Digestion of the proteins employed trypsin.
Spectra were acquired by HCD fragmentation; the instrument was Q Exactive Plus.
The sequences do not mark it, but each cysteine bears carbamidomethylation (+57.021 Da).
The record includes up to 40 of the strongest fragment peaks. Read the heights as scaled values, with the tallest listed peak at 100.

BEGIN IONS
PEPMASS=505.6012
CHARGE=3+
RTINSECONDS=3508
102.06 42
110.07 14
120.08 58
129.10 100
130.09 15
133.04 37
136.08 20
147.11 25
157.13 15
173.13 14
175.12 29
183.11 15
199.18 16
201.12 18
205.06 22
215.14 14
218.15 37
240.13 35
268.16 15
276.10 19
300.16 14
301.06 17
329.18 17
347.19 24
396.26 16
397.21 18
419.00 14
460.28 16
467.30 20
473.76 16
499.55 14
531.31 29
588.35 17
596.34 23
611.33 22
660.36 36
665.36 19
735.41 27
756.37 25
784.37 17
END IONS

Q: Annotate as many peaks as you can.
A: y_2 = 218.15 | y_3 = 347.19 | y_4 = 460.28 | y_5 = 531.31 | y_6 = 660.36 | b_4 = 396.26 | b_5 = 467.30 | b_6 = 596.34 | b_7 = 756.37 | y_2-NH3 = 201.12 | y_3-H2O = 329.18 | b_2-NH3 = 183.11 | int APV = 268.16 | int VAE = 300.16 | int PVAE = 397.21 | immonium E = 102.06 | immonium C(cam) = 133.04

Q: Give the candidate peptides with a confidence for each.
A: KAPVAECVEAIEKA (0.99)

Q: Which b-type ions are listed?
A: b4, b5, b6 and b7.

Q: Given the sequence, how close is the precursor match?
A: We calculate m/z 505.6010, so the error is +0.5 ppm.